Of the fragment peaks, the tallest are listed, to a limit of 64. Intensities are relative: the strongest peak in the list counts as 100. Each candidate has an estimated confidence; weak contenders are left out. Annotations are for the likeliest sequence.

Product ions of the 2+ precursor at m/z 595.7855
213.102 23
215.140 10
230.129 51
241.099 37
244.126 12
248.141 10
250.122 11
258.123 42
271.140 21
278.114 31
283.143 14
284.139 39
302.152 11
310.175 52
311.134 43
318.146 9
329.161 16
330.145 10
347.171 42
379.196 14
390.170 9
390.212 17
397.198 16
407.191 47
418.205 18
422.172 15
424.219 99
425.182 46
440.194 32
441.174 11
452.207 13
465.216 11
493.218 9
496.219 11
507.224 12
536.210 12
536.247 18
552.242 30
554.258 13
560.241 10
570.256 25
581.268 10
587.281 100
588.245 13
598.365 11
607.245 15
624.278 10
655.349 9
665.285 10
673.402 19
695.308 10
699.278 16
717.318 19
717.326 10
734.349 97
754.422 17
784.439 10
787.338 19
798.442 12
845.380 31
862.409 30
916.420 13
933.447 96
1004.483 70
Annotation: 587.281 -> y4+; 424.219 -> y3+; 734.349 -> y5+; 933.447 -> y7+; 1004.483 -> y8+; 310.175 -> y2+; 230.129 -> a2+; 407.191 -> y3-NH3+; 425.182 -> internal FYN; 258.123 -> b2+; 347.171 -> internal AQF; 440.194 -> b4-NH3+; 845.380 -> y6-NH3+; 278.114 -> internal YN; 862.409 -> y6+; 570.256 -> y4-NH3+; 271.140 -> internal AAQ; 418.205 -> internal AAQF; 329.161 -> b3+; 916.420 -> y7-NH3+; 588.245 -> internal FYNY; 441.174 -> internal YNY; 717.326 -> y5-NH3+
Candidate: WAAQFYNYK
Estimated confidence: 99%
Formula: C59H75N13O14; Monoisotopic mass: 1189.5556 Da; Explained intensity: 61%; Specificity: one end was not made by the enzyme; Order not fixed by the main ion series: Y8-K9

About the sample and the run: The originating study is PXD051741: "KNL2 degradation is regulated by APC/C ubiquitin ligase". In terms of species, the sample is from Arabidopsis thaliana. The sample: extract: IgG bead affinity purification, in-gel tryptic digest. Digestion: trypsin. Run on maXis.